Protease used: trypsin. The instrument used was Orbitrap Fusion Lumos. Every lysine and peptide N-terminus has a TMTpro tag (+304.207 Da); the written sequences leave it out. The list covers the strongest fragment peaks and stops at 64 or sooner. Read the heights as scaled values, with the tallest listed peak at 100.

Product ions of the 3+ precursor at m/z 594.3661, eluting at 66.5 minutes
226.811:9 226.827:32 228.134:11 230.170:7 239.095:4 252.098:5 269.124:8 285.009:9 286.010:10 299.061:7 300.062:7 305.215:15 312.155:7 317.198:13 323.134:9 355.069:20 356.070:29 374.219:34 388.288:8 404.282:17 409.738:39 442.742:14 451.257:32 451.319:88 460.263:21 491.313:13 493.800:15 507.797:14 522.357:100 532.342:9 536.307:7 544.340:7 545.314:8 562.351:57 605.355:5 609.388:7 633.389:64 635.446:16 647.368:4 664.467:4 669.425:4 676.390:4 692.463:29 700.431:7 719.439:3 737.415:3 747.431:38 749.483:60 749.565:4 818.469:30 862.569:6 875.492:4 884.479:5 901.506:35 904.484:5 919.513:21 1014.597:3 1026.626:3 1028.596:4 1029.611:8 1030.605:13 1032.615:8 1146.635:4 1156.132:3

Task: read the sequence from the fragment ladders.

The precursor ion at m/z 594.3661 carries charge 3+, so its neutral mass is 1780.076 Da.

y ions in order from the C-terminus, measured from water plus a proton (19.018):
y1 451.319: +432.301 = K(+304.21)
y2 522.357: +71.038 = A
y3 635.446: +113.089 = L/I
y4 692.463: +57.017 = G
y5 749.483: +57.020 = G
y6 862.569: +113.086 = L/I
How far from the last y ion to MH+? 918.51 = unidentified residues

b ions read from the N-terminal end; the starting point is a proton (1.007):
b1 404.282: +403.275 = V with the terminal +304.21
b2 491.313: +87.031 = S
b3 562.351: +71.038 = A
b4 633.389: +71.038 = A
b5 747.431: +114.042 = N
b6 818.469: +71.038 = A
b7 919.513: +101.044 = T
b? 1146.635: +227.122 = a gap that may be A + R, or L/I + N, or Q + V (this step gives no order)
Interval from the last b ion to the full peptide (MH+ less H2O): 616.44 = unidentified residues

The sequence assigned to this spectrum is VSAANATLGGLAK, and its computed mass is 1780.070 Da. Note that the steps do not separate L from I.

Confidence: 99%
Fragment ions: 522.357 is y(2) | 451.319 is y(1) | 633.389 is b(4) | 749.483 is y(5) | 562.351 is b(3) | 747.431 is b(5) | 901.506 is b(7)-H2O | 818.469 is b(6) | 692.463 is y(4) | 919.513 is b(7) | 404.282 is b(1) | 635.446 is y(3) | 305.215 is intact tag | 491.313 is b(2) | 228.134 is internal-LGG | 544.340 is b(3)-H2O | 862.569 is y(6) | 1146.635 is b(10) | 719.439 is a(5) | 1014.597 is b(8)-H2O